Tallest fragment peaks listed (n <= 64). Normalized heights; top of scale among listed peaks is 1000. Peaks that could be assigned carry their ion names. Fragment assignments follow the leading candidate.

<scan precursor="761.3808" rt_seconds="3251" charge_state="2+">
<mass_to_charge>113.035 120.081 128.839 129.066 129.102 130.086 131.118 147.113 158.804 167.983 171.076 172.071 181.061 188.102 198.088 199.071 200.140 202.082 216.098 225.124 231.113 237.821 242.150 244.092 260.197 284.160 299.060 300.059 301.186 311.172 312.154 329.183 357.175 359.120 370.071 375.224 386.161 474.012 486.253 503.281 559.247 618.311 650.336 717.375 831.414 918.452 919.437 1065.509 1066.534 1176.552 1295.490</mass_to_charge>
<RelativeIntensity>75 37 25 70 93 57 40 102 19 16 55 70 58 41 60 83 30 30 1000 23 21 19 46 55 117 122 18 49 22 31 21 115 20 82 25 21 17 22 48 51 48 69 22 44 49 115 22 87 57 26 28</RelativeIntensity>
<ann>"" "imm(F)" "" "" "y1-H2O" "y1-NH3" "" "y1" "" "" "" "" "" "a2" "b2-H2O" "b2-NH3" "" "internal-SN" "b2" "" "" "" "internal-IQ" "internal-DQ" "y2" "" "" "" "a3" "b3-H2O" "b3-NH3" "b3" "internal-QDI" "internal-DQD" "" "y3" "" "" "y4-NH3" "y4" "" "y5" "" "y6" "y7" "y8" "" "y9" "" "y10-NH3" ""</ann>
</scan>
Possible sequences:
1. TNIQFSNVDQDIK - 99%
Mass error: -0.0 ppm
Matched intensity: 73%
Backbone bonds with an ion: 11 of 12
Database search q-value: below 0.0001
Precursor neutral mass: 1520.747 Da
Order not fixed by the main ion series: T1-N2

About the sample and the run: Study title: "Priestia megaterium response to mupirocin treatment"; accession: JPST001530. Species: Priestia megaterium NBRC 15308 = ATCC 14581. Experimental condition: strain: NBRC 15308 (ATCC 14581). The proteins had been digested by trypsin. Data were collected on Q Exactive.